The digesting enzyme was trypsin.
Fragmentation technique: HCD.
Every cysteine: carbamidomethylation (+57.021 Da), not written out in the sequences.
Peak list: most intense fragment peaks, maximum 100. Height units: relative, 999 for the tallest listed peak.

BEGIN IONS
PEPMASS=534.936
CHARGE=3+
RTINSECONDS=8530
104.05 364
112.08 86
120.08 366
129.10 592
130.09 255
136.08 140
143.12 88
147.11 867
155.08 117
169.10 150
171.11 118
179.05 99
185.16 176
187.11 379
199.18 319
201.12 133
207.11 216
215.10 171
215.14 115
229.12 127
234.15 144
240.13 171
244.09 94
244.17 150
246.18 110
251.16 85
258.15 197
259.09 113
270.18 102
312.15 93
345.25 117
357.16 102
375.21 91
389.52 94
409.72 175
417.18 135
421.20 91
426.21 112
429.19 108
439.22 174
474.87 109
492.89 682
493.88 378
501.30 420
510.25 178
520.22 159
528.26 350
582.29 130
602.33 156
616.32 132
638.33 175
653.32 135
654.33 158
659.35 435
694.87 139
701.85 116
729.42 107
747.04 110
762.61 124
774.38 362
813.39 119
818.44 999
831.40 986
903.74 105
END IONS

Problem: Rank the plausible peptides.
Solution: EEVVAMIGDGPCVVK
Probability correct: 99%

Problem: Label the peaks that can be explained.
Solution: y8 at 831.40 | y1 at 147.11 | y1-H2O at 129.10 | y6 at 659.35 | M immonium at 104.05 | y7 at 774.38 | b5 at 528.26 | y1-NH3 at 130.09 | b5-H2O at 510.25 | b4-H2O at 439.22 | y5 at 602.33 | int(MIGD) at 417.18 | y8-H2O at 813.39 | y3 at 345.25 | b2 at 259.09 | y2 at 246.18 | int(VVA) at 270.18

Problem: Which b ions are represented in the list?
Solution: b2 and b5.

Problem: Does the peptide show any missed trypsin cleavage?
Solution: No missed sites.

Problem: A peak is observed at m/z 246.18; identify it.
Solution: The peak at m/z 246.18 belongs to y2, i.e. the last 2 residues (VK), charge 1+.